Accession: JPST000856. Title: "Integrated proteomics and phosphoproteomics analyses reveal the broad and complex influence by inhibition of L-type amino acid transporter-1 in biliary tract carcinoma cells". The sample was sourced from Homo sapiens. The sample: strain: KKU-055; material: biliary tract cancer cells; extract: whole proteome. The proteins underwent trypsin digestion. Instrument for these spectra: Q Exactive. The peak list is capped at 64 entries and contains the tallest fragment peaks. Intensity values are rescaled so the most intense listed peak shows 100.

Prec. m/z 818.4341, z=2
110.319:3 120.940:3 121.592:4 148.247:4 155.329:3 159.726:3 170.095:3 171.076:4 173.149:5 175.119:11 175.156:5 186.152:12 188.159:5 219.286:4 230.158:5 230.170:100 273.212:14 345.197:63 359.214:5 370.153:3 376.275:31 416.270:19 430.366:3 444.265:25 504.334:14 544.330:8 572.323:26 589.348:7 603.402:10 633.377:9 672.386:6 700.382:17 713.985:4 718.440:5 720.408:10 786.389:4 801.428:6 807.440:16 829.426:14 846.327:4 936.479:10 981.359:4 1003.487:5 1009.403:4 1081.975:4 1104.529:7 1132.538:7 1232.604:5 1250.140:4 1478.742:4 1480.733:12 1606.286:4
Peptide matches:
* [+229.1629]-DVQQESSEQK[+229.1629], probability 99%
PTMs: a TMT 6/10/11-plex tag on the N-terminus and a TMT 6/10/11-plex tag on K10; Formula: C62[13C]8H116N16[15N]2O26; Species: Homo sapiens; Precursor neutral mass: 1634.854 Da; Order not shown by the fragments: none
Peak annotations: intact tag at 230.17 | b1 at 345.20 | y1 at 376.28 | a2 at 416.27 | b2 at 444.27 | y2 at 504.33 | a3 at 544.33 | b3 at 572.32 | y3 at 633.38 | a4 at 672.39 | b4 at 700.38 | y4 at 720.41 | a5 at 801.43 | y5 at 807.44 | b5 at 829.43 | y6 at 936.48 | b7 at 1003.49 | a8 at 1104.53 | b8 at 1132.54